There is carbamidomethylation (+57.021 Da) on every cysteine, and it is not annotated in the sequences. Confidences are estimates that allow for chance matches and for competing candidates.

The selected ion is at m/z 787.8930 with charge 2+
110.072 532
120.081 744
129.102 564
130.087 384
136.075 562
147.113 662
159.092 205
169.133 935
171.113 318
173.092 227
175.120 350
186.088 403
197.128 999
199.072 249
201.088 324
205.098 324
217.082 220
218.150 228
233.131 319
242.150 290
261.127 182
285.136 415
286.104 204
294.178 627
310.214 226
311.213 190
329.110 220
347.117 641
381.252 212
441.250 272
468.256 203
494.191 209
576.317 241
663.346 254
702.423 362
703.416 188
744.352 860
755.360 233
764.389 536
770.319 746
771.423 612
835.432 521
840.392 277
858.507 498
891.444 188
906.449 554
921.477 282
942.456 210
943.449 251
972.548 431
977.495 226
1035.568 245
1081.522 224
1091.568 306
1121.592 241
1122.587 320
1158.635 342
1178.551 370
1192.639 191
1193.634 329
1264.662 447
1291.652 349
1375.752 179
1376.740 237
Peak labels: 129.102 y1-H2O; 130.087 y1-NH3; 147.113 y1; 159.092 W immonium; 173.092 a2; 201.088 b2; 702.423 y6; 858.507 y8; 972.548 y9; 1158.635 y10
Peptide: AESEWNGVNVQTLK
Certainty: 90%
Mods: none | Bonds covered: 6 of 13 | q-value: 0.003 | Neutral mass: 1573.771 Da

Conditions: Digest: trypsin. Ions fragmented via HCD.